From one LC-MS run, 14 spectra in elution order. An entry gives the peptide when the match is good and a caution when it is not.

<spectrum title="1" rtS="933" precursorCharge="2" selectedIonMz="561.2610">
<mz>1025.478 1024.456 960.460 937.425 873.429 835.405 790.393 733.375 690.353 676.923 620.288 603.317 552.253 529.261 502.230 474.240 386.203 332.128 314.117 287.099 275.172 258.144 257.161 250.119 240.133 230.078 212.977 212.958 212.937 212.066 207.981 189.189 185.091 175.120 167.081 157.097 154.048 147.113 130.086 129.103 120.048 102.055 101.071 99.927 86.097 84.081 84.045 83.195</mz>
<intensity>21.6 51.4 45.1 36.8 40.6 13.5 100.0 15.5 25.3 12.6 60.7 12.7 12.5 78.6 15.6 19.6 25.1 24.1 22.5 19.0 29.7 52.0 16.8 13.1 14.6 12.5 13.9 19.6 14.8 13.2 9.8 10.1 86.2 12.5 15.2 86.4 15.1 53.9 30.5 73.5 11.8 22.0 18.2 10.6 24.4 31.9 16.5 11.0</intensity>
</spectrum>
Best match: PSM[Oxidation]GLSEEQK
Confidence: confident
Calculated mass: 1120.5070 Da
Precursor mass error: +0.4 ppm
Intensity explained: 79%
Cleavages seen: 7 of 9
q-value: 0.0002
Species: Bos taurus
Peak identities:
84.045: E-H2O immonium
84.081: K-NH3 immonium
86.097: L/I immonium
101.071: Q immonium
102.055: E immonium
129.103: y1-H2O
130.086: y1-NH3
147.113: y1
157.097: a2
167.081: b2-H2O
185.091: b2
257.161: y2-H2O
258.144: y2-NH3
275.172: y2
314.117: b3-H2O
332.128: b3
386.203: y3-H2O
474.240: a5
502.230: b5
529.261: prec-CH4SO 2+
552.253: prec-H2O 2+
620.288: y5
733.375: y6
790.393: y7
873.429: y8-CH4SO
937.425: y8
960.460: y9-CH4SO
1024.456: y9

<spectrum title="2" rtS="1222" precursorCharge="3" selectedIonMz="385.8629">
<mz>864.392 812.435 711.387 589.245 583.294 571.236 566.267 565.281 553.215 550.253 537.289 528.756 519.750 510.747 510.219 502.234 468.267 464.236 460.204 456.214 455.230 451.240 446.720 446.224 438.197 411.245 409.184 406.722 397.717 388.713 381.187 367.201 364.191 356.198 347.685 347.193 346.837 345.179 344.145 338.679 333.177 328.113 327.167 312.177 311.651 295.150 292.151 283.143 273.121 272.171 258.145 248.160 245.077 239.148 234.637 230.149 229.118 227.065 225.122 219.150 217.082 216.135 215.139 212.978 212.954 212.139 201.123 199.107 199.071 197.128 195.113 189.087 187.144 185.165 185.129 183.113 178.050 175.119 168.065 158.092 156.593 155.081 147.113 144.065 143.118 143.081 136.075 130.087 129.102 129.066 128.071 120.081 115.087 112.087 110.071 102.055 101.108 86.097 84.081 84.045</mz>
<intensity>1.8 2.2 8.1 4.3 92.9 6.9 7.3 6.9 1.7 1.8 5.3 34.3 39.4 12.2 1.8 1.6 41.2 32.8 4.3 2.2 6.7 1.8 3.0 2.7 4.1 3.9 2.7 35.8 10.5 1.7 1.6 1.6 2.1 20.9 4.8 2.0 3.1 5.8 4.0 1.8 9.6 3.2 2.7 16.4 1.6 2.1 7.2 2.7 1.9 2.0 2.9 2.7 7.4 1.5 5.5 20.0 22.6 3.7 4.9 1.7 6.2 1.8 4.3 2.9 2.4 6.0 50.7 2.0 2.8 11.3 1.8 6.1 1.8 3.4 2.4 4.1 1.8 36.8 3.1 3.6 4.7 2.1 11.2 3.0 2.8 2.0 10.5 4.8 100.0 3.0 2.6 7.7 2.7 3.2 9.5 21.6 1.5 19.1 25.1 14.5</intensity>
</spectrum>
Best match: DLVSASDGVHR
Confidence: confident
Calculated mass: 1154.5680 Da
Precursor mass error: -1.0 ppm
Intensity explained: 41%
Cleavages seen: 6 of 10
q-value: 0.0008
Species: Bos taurus
Peak identities:
86.097: L/I immonium
110.071: H immonium
112.087: R-NH3 immonium
156.593: y2 2+
158.092: y1-NH3
175.119: y1
201.123: a2
229.118: b2
234.637: y4 2+
258.145: internal-VSA
283.143: y5-H2O 2+
292.151: y5 2+
295.150: y2-NH3
312.177: y2
345.179: internal-VSAS
409.184: internal-DGVH
411.245: y3
451.240: y4-NH3
455.230: y9-H2O 2+
464.236: y9 2+
468.267: y4
565.281: y5-H2O
566.267: y5-NH3
583.294: y5

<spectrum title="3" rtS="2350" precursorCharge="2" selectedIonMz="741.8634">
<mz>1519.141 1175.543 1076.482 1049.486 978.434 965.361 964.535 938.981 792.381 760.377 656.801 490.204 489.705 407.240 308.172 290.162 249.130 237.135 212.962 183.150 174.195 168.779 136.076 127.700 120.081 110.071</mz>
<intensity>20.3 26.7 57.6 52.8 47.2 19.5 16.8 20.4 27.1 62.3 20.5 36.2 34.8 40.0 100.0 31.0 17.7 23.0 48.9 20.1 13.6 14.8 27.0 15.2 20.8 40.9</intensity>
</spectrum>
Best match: GLHVSNN[Deamidated]GPC[Propionamide]LGSR
Confidence: likely
Peak identities:
110.071: H immonium
237.135: internal-HV
290.162: b3-H2O
308.172: b3
407.240: b4
656.801: y12 2+
760.377: y7
1076.482: y10
1175.543: y11

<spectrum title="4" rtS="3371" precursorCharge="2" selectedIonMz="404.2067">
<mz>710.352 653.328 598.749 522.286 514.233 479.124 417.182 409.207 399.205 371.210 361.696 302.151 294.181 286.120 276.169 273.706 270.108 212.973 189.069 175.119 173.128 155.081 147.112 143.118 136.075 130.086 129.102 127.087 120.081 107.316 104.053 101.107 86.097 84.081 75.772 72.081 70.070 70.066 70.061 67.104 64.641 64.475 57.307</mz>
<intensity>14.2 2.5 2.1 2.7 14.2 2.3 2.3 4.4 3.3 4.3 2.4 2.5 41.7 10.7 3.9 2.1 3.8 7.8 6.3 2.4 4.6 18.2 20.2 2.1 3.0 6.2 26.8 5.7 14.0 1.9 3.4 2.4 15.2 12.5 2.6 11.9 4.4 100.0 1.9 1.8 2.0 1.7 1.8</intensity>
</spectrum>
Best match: PGMLDFK
Confidence: confident
Calculated mass: 806.3997 Da
Precursor mass error: -1.0 ppm
Intensity explained: 84%
Cleavages seen: 6 of 6
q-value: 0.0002
Species: Bos taurus
Peak identities:
70.066: P immonium
84.081: K-NH3 immonium
86.097: L/I immonium
101.107: K immonium
104.053: M immonium
120.081: F immonium
127.087: a2
129.102: y1-H2O
130.086: y1-NH3
147.112: y1
155.081: b2
189.069: internal-GM
276.169: y2-H2O
286.120: b3
294.181: y2
302.151: internal-GML
371.210: a4
399.205: b4
409.207: y3
417.182: internal-GMLD
514.233: b5
522.286: y4
653.328: y5
710.352: y6

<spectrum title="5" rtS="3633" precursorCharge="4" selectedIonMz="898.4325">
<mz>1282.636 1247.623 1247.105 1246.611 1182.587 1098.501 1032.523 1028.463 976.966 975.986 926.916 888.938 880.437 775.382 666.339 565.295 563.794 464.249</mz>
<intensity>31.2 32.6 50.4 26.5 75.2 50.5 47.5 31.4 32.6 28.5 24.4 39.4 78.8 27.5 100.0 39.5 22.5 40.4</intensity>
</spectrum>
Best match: TERPVNSAALSPNYDHVVLGGGQEAM[Oxidation]DVTTTSTR with an M+1 precursor
Confidence: unlikely
Runners-up: TERPVNSAALSPNYDHVVLGGGQ[Deamidated]EAM[Oxidation]DVTTTSTR [unlikely]
The 1 Da shift has two readings: isotope or deamidation.
Peak identities, taking the likeliest candidate:
464.249: y4
563.794: b11 2+
565.295: y5
666.339: y6
880.437: y8
975.986: b18 2+
1032.523: b19 2+
1098.501: y10
1246.611: b24 2+
1247.105: b24 2+ M+1

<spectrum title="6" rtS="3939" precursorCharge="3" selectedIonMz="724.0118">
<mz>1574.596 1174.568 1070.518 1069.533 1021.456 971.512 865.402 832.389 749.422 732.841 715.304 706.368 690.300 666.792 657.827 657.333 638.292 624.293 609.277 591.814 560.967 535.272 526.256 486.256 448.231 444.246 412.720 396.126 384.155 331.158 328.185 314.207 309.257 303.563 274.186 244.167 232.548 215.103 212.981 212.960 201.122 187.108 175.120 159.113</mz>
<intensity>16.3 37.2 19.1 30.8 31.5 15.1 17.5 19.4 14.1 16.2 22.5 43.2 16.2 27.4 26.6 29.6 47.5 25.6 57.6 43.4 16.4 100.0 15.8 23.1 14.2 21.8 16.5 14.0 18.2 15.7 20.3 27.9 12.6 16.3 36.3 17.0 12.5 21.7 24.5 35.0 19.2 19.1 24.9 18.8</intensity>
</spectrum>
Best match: KSDIYVC[Trioxidation]MISSAHNVAAQGK
Confidence: possible
Peak identities:
187.108: y2-NH3
331.158: b3
396.126: internal-C[Trioxidation]MI
412.720: y8 2+
444.246: b4
535.272: y11 2+
591.814: y12 2+
638.292: b11 2+
657.333: y13 2+
706.368: b6
732.841: y14 2+
1021.456: y19 2+
1069.533: y11

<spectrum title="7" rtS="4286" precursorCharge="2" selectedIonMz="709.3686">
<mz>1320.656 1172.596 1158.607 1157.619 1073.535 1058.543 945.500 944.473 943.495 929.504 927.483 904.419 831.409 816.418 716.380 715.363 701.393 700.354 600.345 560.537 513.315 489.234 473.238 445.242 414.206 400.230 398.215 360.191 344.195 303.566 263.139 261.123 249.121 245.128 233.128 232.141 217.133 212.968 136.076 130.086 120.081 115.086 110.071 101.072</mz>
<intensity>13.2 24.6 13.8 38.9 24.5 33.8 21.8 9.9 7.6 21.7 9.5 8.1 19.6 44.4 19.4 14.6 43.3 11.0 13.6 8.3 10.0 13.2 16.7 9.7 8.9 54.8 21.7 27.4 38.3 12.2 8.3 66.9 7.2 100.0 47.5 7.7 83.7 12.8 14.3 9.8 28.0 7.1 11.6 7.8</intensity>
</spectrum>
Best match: P[Oxidation]FVELDTSLPAGR
Confidence: likely
Peak identities:
120.081: F immonium
232.141: y2
233.128: a2
261.123: b2
360.191: b3
400.230: y4
489.234: b4
513.315: y5
600.345: y6
701.393: y7
816.418: y8
929.504: y9
1058.543: y10
1157.619: y11

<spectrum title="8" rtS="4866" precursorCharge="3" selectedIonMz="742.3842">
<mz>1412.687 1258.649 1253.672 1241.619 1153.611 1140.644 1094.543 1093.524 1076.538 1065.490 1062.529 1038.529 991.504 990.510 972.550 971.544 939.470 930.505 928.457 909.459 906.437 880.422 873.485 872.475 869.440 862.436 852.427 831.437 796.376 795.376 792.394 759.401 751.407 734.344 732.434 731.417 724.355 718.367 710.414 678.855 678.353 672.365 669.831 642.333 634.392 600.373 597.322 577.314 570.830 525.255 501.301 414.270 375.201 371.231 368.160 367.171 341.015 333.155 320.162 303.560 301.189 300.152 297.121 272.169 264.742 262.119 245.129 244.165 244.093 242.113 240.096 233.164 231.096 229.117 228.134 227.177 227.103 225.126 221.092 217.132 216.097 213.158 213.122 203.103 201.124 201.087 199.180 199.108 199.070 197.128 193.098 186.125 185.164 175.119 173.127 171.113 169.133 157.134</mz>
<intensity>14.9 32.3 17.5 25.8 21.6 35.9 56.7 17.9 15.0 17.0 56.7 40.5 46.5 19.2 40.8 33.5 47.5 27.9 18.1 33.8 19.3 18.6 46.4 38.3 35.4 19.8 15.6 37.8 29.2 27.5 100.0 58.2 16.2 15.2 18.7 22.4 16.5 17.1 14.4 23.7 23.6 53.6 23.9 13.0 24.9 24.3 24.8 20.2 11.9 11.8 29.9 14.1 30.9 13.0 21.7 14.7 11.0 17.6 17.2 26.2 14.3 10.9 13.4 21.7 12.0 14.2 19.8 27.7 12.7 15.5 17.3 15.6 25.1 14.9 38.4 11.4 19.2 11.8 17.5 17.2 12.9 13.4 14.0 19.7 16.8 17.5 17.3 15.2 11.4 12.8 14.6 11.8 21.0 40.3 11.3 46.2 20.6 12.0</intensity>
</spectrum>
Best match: VALSGQQQGPPVAEMMVSLGPK with an M+1 precursor
Confidence: probable
Calculated mass: 2223.1392 Da
Intensity explained: 22%
Cleavages seen: 13 of 21
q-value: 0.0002
Species: Bos taurus
Peak identities:
171.113: b2
244.165: y2
300.152: internal-VAE
301.189: y3
371.231: b4
414.270: y4
501.301: y5
600.373: y6
669.831: y13-NH3 2+
678.353: y13 2+
678.855: y13 2+ M+1
731.417: y7
852.427: b9-NH3
862.436: y8
869.440: b9
991.504: y9
1062.529: y10
1241.619: y12-NH3
1258.649: y12

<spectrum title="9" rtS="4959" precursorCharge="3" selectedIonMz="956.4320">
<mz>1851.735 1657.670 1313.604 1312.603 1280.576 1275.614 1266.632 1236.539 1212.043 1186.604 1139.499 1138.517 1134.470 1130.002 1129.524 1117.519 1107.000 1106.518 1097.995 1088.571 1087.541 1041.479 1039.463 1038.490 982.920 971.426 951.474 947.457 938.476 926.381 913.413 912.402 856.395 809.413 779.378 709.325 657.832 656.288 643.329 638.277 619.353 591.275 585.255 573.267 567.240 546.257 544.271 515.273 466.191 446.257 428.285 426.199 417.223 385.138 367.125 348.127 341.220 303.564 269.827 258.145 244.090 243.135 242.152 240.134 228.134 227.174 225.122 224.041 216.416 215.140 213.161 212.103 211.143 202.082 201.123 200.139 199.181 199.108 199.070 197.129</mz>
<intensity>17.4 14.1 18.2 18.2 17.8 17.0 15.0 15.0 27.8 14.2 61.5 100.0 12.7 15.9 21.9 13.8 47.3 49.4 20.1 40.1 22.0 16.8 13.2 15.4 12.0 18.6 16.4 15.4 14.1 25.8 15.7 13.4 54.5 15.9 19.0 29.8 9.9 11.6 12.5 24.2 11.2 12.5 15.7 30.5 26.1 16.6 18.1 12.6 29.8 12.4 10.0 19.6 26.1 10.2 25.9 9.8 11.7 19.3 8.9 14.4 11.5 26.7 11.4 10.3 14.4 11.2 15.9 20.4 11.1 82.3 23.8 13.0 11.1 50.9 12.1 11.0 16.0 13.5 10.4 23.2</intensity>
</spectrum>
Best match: EISNFPTLIGHTM[Oxidation]C[Propionamide]TYDFYEGQGR with an M+1 precursor
Confidence: confident
Calculated mass: 2865.2738 Da
Intensity explained: 39%
Cleavages seen: 13 of 23
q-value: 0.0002
Species: Bos taurus
Peak identities:
215.140: a2
225.122: b2-H2O
243.135: b2
417.223: y4
426.199: b4-H2O
546.257: y5
573.267: b5-H2O
591.275: b5
709.325: y6
856.395: y7
926.381: y15 2+
971.426: y8
982.920: y16 2+
1039.463: y17 2+
1106.518: y19-CH4SO 2+
1129.524: y19-H2O 2+
1130.002: y19-NH3 2+
1134.470: y9
1138.517: y19 2+
1212.043: y20 2+
1312.603: y22 2+
1657.670: y13
1851.735: y15

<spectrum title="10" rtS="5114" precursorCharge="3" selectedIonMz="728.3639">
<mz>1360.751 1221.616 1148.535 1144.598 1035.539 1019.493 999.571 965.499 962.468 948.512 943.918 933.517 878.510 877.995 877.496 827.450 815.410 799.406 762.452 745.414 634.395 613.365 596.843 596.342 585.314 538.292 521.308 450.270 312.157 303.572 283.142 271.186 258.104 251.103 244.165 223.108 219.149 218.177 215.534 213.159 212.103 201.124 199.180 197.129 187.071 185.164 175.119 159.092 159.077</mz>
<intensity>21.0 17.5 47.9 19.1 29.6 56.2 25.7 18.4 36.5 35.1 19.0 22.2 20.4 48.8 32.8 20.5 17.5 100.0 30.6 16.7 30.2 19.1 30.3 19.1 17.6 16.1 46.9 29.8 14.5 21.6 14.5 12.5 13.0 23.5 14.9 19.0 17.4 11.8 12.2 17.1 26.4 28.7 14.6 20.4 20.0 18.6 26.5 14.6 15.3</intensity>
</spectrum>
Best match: RPW[Dioxidation]LVDYGESGEQIAGFVK
Confidence: probable
Calculated mass: 2182.0695 Da
Precursor mass error: +0.2 ppm
Intensity explained: 49%
Cleavages seen: 11 of 18
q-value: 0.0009
Peak identities:
159.077: internal-GE-CO
159.092: W immonium
185.164: internal-LV-CO
187.071: internal-GE
197.129: y3 2+
213.159: internal-LV
450.270: y4
521.308: y5
585.314: b4
634.395: y6
745.414: y7-NH3
762.452: y7
799.406: b6
948.512: y9
962.468: b7
1019.493: b8
1035.539: y10
1148.535: b9
1221.616: y12

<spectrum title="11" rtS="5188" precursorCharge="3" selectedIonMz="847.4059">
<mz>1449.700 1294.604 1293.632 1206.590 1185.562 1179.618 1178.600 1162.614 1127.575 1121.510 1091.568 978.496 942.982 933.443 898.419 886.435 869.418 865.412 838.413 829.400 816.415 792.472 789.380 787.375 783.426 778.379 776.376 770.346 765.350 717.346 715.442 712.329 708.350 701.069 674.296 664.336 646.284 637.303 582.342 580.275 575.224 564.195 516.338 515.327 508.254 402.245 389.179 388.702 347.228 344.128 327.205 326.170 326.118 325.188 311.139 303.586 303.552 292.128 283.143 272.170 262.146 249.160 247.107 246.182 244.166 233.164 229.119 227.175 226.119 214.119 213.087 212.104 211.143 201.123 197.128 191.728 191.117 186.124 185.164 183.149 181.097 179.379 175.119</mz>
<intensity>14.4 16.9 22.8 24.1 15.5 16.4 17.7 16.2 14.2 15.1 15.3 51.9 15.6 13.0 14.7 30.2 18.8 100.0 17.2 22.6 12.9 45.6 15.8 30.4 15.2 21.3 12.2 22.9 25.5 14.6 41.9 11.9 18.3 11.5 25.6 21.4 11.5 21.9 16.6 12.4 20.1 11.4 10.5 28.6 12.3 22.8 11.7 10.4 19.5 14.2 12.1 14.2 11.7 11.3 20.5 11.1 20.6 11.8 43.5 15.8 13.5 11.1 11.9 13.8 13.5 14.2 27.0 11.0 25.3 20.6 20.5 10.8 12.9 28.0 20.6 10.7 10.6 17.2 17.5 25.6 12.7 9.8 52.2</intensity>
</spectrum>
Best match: C[Propionamide]SQNAVLVEMTSDLISNGMETVK
Confidence: confident
Calculated mass: 2539.1968 Da
Precursor mass error: -0.4 ppm
Intensity explained: 27%
Cleavages seen: 13 of 22
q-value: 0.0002
Species: Bos taurus
Peak identities:
246.182: y2
347.228: y3
575.224: b5
664.336: y6
674.296: b6
770.346: b7-NH3
778.379: y7
787.375: b7
865.412: y8
869.418: b8-NH3
886.435: b8
978.496: y9
1091.568: y10
1206.590: y11
1293.632: y12

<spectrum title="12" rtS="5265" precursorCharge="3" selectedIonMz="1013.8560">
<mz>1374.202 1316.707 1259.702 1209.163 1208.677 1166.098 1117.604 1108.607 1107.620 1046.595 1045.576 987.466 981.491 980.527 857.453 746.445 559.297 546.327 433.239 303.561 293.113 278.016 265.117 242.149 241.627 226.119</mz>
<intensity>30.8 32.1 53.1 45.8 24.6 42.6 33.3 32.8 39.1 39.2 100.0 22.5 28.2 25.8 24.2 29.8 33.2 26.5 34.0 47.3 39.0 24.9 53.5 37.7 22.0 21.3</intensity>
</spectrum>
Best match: YEDDVSDPTRPLSFGVTLGELSLLTANK with an M+2 precursor
Confidence: probable
Calculated mass: 3036.5292 Da
Intensity explained: 42%
Cleavages seen: 8 of 27
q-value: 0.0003
Species: Bos taurus
Peak identities:
265.117: a2
293.113: b2
433.239: y4
546.327: y5
746.445: y7
1045.576: y10
1107.620: y21 2+
1208.677: y23 2+
1259.702: y12

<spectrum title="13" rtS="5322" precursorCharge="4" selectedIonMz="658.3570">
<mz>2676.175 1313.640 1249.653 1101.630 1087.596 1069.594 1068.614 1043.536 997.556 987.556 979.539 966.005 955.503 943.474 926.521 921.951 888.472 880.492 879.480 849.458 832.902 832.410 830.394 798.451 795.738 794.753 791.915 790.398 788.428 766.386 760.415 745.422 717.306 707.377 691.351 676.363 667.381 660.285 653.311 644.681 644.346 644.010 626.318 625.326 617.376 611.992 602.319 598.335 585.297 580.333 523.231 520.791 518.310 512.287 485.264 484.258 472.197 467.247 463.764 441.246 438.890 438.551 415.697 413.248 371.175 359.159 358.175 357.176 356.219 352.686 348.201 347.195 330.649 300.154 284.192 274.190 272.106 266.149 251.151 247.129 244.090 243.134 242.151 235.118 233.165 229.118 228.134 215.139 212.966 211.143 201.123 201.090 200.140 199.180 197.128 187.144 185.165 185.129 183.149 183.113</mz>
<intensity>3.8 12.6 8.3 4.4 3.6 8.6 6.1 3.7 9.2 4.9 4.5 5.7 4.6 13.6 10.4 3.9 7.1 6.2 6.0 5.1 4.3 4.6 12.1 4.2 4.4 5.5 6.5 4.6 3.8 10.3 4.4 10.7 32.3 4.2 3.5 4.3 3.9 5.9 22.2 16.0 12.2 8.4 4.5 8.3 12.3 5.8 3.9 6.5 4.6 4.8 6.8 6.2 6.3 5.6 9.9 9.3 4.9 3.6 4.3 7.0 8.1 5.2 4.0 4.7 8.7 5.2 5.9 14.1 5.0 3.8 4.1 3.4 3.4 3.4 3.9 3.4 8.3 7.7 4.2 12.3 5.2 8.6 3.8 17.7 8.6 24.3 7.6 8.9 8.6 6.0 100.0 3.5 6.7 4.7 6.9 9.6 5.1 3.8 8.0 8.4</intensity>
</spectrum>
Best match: DLQDLLPHLGLVPC[Propionamide]VLIGHSM[Oxidation]GGR with an M+3 precursor
Confidence: confident
Calculated mass: 2626.3723 Da
Intensity explained: 48%
Cleavages seen: 12 of 23
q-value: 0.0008
Species: Bos taurus
Peak identities:
201.123: a2
229.118: b2
330.649: y6 2+
348.201: internal-LPH
357.176: b3
359.159: y7 2+
371.175: internal-VPC[Propionamide]
415.697: y8 2+
438.551: y12 3+
438.890: y12 3+ M+1
472.197: b4
484.258: internal-LVPC[Propionamide]
518.310: internal-PHLGL
523.231: y5
585.297: b5
617.376: internal-PHLGLV
644.010: y18 3+
644.346: y18 3+ M+1
644.681: y18 3+ M+2
653.311: y7-CH4SO
660.285: y6
717.306: y7
791.915: y15 2+
830.394: y8
879.480: y9-CH4SO
943.474: y9
1069.594: y20-H2O 2+
1087.596: b20-H2O 2+
1249.653: y12-CH4SO
1313.640: y12

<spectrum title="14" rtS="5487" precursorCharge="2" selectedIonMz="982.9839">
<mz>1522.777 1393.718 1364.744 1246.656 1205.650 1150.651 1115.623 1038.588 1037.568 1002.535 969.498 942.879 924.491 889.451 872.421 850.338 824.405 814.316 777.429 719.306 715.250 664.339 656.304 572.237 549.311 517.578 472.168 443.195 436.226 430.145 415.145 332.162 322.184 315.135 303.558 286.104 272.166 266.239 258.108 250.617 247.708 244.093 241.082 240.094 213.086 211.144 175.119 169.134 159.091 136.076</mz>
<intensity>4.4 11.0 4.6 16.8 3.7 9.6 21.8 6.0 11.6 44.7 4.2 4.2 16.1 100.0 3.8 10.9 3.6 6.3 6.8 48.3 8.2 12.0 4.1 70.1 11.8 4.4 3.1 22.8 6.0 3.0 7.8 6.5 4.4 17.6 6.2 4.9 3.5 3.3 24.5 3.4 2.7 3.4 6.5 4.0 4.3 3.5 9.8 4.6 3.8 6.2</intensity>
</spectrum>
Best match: LAM[Oxidation]Q[Ammonia-loss]EFMILPVGAENFR
Confidence: likely
Peak identities:
175.119: y1
211.144: internal-LP
213.086: internal-Q[Ammonia-loss]E-CO
241.082: internal-Q[Ammonia-loss]E
244.093: internal-EN
258.108: internal-GAE
322.184: y2
332.162: b3
436.226: y3
443.195: b4
549.311: y10-H2O 2+
572.237: b5
719.306: b6
850.338: b7
872.421: y8-NH3
889.451: y8
1002.535: y9
1115.623: y10
1246.656: y11
1393.718: y12
1522.777: y13

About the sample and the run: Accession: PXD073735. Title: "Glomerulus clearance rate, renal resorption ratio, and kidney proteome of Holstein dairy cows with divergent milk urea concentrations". Sample origin: Bos taurus. Recorded for this sample: strain: German Holstein; material: kidney cortex and medulla; medium: total mixed ration, 15% crude protein. Cleaved with trypsin. Instrument for these spectra: Q Exactive HF.